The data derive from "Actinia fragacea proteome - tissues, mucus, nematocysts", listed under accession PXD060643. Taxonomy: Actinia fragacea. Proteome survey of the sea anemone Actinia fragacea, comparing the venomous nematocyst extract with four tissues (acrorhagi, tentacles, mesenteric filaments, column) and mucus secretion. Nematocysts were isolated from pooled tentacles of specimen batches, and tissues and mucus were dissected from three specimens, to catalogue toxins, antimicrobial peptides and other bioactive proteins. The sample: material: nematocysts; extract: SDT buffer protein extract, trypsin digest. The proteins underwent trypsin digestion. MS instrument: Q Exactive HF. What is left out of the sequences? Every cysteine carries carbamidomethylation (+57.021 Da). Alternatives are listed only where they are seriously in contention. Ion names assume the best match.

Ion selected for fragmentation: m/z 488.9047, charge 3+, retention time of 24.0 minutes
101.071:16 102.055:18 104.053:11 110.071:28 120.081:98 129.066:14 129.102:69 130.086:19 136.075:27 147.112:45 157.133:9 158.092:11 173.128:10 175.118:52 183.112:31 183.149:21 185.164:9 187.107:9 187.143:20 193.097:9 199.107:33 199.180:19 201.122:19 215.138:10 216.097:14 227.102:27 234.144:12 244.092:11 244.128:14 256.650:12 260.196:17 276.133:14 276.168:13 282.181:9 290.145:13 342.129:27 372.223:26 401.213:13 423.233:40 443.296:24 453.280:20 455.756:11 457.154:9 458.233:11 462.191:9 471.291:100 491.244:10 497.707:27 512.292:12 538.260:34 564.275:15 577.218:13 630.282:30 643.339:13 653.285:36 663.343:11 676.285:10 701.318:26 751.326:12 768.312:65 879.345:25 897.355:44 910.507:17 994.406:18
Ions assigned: 175.118 = y1, 276.168 = y2, 423.233 = y3, 538.260 = y4, 653.285 = y5, 768.312 = y6, 897.355 = y7, 994.406 = y8, 497.707 = y8(2+), 372.223 = b4, 471.291 = b5, 158.092 = y1-NH3, 879.345 = y7-H2O, 453.280 = b5-H2O, 443.296 = a5, 199.107 = internal PE-CO, 227.102 = internal PE, 244.128 = internal TAA, 342.129 = internal PED, 457.154 = internal PEDD, 102.055 = immonium E, 120.081 = immonium F
Matches: {"KTAAVPEDDDFTR": 0.99}
Modifications: none; Chemical formula: C62H97N17O24; Calculated monoisotopic mass: 1463.6892 Da; Precursor error: +2.1 ppm; Share of listed intensity explained: 52%; Source protein: Disks large homolog 1-like isoform X1 (LOC116289964, A0A6P8HAY6); Location: 409-421; Observed mass: 1463.692 Da; Residues whose order the peaks leave open: K1-A4